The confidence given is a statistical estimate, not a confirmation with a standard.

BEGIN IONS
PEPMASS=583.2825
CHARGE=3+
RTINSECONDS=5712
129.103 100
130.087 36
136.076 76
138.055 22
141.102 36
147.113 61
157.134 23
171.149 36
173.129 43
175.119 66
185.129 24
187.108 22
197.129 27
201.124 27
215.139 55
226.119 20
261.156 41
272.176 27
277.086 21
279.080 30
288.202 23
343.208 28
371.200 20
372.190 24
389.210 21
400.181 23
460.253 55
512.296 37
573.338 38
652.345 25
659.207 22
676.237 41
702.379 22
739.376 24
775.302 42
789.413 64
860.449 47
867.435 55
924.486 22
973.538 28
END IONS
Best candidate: C(+57.02)SQDQGVLASELAQNK (99%)
Modified residues: carbamidomethylation on C1 | Elemental formula: C70H118N22O28S | Calculated mass: 1746.8207 Da | Precursor error: +2.9 ppm | Intensity explained: 46% | Bond coverage: 10 of 15 | Taxon: Homo sapiens | Neutral mass: 1746.826 Da
Annotated peaks:
- y1-H2O, 129.10
- y1-NH3, 130.09
- y1, 147.11
- y2, 261.16
- y3-NH3, 372.19
- y3, 389.21
- int DQGV, 400.18
- y4, 460.25
- y5, 573.34
- b6-NH3, 659.21
- b6, 676.24
- y6, 702.38
- b7, 775.30
- y7, 789.41
- y8, 860.45
- y9, 973.54

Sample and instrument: The specimen is from Homo sapiens. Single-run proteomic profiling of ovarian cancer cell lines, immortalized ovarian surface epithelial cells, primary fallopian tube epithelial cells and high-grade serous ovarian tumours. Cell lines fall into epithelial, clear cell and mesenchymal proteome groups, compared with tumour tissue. Sample conditions: material: cell line; strain: HEYA8. Proteolysis was carried out with trypsin. The experiment used HCD for fragmentation.